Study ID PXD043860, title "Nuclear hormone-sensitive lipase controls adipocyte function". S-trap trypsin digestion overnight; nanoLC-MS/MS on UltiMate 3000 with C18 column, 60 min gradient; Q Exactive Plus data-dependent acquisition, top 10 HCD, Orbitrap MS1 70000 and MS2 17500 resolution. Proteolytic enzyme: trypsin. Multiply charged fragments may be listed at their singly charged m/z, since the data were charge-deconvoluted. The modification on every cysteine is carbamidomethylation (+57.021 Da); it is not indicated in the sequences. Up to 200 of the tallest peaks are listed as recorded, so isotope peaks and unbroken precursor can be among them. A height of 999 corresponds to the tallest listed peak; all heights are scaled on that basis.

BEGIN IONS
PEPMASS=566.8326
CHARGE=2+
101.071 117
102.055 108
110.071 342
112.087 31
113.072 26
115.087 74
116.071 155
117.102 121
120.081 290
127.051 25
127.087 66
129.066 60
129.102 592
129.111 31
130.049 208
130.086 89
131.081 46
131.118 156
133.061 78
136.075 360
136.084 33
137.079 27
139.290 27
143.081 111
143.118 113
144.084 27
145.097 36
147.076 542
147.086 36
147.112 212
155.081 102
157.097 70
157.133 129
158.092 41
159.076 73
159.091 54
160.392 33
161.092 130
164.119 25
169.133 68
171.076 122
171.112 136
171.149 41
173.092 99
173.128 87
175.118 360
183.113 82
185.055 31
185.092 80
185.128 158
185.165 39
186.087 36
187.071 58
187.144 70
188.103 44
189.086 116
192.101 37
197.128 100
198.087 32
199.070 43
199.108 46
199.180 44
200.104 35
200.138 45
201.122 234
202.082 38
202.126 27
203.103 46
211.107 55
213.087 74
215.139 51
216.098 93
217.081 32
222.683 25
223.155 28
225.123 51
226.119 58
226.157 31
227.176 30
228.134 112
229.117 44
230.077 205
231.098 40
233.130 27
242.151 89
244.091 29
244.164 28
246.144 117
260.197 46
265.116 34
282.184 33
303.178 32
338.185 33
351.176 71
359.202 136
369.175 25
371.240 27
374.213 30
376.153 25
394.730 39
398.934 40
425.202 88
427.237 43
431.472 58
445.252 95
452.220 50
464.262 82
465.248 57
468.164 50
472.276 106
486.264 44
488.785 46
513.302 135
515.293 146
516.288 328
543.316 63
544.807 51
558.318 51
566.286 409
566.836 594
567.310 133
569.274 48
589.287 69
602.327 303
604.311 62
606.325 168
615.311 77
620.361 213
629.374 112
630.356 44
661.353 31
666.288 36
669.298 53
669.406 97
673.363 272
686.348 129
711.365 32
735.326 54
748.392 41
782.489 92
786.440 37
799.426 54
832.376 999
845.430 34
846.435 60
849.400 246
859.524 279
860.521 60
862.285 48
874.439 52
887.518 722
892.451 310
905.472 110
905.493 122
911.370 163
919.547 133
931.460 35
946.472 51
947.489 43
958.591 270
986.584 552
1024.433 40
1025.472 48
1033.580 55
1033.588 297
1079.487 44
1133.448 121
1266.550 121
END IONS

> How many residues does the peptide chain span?
Number of residues: 11.

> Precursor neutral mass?
The expression (m/z − 1.00728) × 2 evaluates to 1131.651 Da.

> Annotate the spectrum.
y1	147.076
y2	246.144
y5	513.302
y6	669.406
y7	782.489
y8	919.547
y9^2	488.785
y10	1033.588
b2	157.097
b4	351.176
b5	464.262
b6	620.361
b9	887.518
b10	986.584
y1-18	129.066
y1-17	130.049
y2-18	228.134
y2-17	229.117
a2	129.102
a9	859.524
a10	958.591
prec-17^2	558.318
prec^2	566.836
imm(Q)	101.071
imm(H)	110.071
imm(R-17)	112.087
a9 13C	860.521

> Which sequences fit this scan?
VGGHLRPGIVQ - 99%

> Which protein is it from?
Basement membrane-specific heparan sulfate proteoglycan core protein (HSPG2, P98160), residues 3525 to 3535.

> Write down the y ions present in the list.
y1, y2, y5, y6, y7, y8, y9 and y10.

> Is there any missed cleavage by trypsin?
Zero missed sites.

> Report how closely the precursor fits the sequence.
-0.6 ppm, based on a calculated m/z of 566.8329.